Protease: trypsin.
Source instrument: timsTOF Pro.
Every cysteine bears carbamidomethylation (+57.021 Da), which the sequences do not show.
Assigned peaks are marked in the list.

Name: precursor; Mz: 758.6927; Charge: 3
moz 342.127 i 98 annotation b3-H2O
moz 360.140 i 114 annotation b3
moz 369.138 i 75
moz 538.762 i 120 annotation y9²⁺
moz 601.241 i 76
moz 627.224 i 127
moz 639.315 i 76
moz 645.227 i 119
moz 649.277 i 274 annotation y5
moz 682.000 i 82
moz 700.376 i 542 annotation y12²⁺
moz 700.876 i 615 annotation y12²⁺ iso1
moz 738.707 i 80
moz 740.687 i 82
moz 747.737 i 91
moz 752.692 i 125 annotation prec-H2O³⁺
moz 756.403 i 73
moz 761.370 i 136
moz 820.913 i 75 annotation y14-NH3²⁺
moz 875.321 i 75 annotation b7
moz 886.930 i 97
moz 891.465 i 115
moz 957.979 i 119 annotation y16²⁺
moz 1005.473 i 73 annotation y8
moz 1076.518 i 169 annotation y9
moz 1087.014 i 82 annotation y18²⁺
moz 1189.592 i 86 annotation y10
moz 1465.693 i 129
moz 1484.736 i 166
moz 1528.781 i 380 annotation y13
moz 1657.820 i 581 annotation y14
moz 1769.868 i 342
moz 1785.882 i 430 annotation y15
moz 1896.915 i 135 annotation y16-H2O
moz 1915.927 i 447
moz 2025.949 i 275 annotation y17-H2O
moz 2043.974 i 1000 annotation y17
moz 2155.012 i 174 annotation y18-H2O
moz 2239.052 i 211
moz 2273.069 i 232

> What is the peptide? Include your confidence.
TEEEQEEPLIADKLTEDER (very strong)

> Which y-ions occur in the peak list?
y5, y8, y9, y10, y12, y13, y14, y15, y16, y17 and y18.

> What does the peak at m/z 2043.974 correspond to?
The ion observed at m/z 2043.974 is y17. It represents the last 17 residues (EEQEEPLIADKLTEDER), charge 1+.

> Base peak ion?
Identity of m/z 2043.974: y17 - the last 17 residues (EEQEEPLIADKLTEDER), charge 1+.